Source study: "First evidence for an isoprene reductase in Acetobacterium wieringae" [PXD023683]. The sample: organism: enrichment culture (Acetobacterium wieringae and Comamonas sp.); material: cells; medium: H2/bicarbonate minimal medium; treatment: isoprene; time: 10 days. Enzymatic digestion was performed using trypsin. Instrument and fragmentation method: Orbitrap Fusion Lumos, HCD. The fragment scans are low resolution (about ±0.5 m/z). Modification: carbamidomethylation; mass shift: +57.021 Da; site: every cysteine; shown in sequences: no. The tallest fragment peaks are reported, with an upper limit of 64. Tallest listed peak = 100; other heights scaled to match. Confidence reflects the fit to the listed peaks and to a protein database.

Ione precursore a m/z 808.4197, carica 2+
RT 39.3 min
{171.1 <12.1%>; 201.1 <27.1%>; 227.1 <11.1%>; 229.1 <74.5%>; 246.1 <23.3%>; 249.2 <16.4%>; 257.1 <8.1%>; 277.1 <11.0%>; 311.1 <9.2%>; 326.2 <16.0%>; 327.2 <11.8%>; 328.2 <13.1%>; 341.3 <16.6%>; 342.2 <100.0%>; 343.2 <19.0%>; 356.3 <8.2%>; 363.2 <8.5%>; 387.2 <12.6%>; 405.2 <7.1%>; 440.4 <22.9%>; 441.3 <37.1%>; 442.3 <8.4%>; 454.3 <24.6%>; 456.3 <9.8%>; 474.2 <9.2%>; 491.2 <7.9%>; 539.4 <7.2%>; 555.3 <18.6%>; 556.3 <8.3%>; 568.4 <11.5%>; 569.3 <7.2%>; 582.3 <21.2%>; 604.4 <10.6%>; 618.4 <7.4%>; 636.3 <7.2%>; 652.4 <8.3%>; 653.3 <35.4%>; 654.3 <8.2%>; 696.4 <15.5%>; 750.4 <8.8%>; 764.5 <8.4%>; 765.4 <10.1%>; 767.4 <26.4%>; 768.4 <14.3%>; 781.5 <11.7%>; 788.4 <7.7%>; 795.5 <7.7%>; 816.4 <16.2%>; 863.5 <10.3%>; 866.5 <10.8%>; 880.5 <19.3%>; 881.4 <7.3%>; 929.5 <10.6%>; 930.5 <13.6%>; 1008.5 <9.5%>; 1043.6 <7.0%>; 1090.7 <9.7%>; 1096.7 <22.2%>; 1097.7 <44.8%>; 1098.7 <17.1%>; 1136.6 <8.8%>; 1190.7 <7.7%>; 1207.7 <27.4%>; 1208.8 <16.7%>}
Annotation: 246.1 [y3] | 229.1 [b2] | 342.2 [b3] | 441.3 [b4] | 555.3 [b5] | 652.4 [b6] | 781.5 [b7] | 880.5 [b8] | 1008.5 [b9] | 1136.6 [b10] | 1207.7 [b11] | 1043.6 [y10-H2O] | 764.5 [b7-NH3] | 863.5 [b8-NH3] | 1190.7 [b11-NH3] | 201.1 [a2] | 442.3 [b4 isotope] | 556.3 [b5 isotope] | 881.4 [b8 isotope] | 1208.8 [b11 isotope]
Peptide call: DLLVNPEVQQAYLGG
P(correct): 99%
Calculated monoisotopic mass: 1614.8253 Da; Precursor neutral mass: 1614.825 Da; Stretches of unproven order: D1-L2, L13-G15